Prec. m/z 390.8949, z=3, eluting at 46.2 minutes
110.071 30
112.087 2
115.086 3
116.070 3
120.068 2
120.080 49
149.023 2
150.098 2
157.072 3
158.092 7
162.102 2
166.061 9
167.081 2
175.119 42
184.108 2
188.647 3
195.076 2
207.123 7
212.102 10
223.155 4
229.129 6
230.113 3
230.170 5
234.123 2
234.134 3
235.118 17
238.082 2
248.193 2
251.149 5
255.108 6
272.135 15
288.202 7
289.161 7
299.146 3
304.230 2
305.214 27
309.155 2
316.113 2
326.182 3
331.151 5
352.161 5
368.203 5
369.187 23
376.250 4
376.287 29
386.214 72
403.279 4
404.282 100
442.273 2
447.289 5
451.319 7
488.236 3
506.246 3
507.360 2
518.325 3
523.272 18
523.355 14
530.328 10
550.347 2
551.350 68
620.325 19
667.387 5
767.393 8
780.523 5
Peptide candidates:
1. [TMTpro]-VFPHPNR [very strong, 99%]
Modifications: a TMTpro tag on the N-terminus | Formula: C48[13C]7H84N14[15N]2O12 | Precursor mass error: -0.1 ppm | Backbone bonds with an ion: 6 of 6 | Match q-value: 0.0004 | Protein's organism: Mus musculus
Peak labels: 404.282 b(1), 386.214 y(3), 551.350 b(2), 120.080 immonium F, 175.119 y(1), 110.071 immonium H, 376.287 a(1), 305.214 whole tag, 369.187 y(3)-NH3, 620.325 y(5), 523.272 y(4), 235.118 int. PH, 272.135 y(2)-NH3, 523.355 a(2), 212.102 int. PN, 767.393 y(6), 207.123 int. PH-CO, 289.161 y(2), 158.092 y(1)-NH3, 368.203 y(3)-H2O, 506.246 y(4)-NH3, 112.087 immonium R-NH3, 184.108 int. PN-CO

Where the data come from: Sample source (organism): Mus musculus. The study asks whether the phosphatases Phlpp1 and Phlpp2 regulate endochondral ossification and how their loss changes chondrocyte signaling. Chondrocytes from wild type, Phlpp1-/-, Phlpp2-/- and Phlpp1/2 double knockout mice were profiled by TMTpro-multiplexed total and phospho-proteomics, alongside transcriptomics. Sample details: material: chondrocytes; extract: total protein (unenriched); fraction: 11. The proteins were cleaved with trypsin. Data acquired on Orbitrap Fusion Lumos.